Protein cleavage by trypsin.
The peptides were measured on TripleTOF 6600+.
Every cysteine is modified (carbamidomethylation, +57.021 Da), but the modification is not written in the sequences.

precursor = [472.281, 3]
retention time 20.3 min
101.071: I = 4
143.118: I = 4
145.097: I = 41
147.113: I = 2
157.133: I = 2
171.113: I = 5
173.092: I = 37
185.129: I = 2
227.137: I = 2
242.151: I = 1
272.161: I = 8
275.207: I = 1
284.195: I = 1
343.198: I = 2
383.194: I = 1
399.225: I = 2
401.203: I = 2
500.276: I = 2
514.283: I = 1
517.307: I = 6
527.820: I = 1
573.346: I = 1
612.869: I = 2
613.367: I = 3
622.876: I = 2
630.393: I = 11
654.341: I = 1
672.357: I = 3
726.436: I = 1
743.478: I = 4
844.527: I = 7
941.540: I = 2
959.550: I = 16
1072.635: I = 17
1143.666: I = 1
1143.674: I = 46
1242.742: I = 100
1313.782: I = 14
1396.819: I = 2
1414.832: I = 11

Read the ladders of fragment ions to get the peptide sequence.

The 3+ precursor at m/z 472.281 corresponds to a neutral mass of 1413.821 Da.

Here is the y series, read from the C-terminus and starting from water plus a proton (19.018):
y1 147.113: +128.095 = K
y2 275.207: +128.094 = K
y4 517.307: +242.100 = a gap that fits N + Q (order open)
y5 630.393: +113.086 = L/I
y6 743.478: +113.085 = L/I
y7 844.527: +101.049 = T
y8 959.550: +115.023 = D
y9 1072.635: +113.085 = L/I
y10 1143.674: +71.039 = A
y11 1242.742: +99.068 = V
y12 1313.782: +71.040 = A
The whole peptide (MH+) lies 101.05 above the last y ion, matching T

b ions: N-terminus first, starting mass one proton (1.007):
b2 173.092: +172.085 = a gap that fits A + T (order open)
b3 272.161: +99.069 = V
b4 343.198: +71.037 = A
b? 672.357: +329.159 = an unresolved gap

That gives TAVALDTLL{242.100}KK; these steps do not settle the rest. Read L as L or I.

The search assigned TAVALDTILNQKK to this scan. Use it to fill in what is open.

NQ weighs 242.102, for the gap of 242.100.
Total: 1413.819 Da calculated, 1413.821 Da from the precursor.

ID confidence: very high
Peak annotations:
101.07,Q immonium
143.12,int AV-CO
145.10,a2
147.11,y1
157.13,int AL-CO
171.11,int AV
173.09,b2
185.13,int AL
242.15,int AVA
272.16,b3
275.21,y2
284.20,int VAL
343.20,b4
399.23,int VALD
401.20,int ALDT
517.31,y4
527.82,y9-H2O 2+
612.87,y11-H2O 2+
613.37,y5-NH3
630.39,y5
654.34,b7-H2O
672.36,b7
743.48,y6
844.53,y7
941.54,y8-H2O
959.55,y8
1072.64,y9
1143.67,y10
1242.74,y11
1313.78,y12
1414.83,p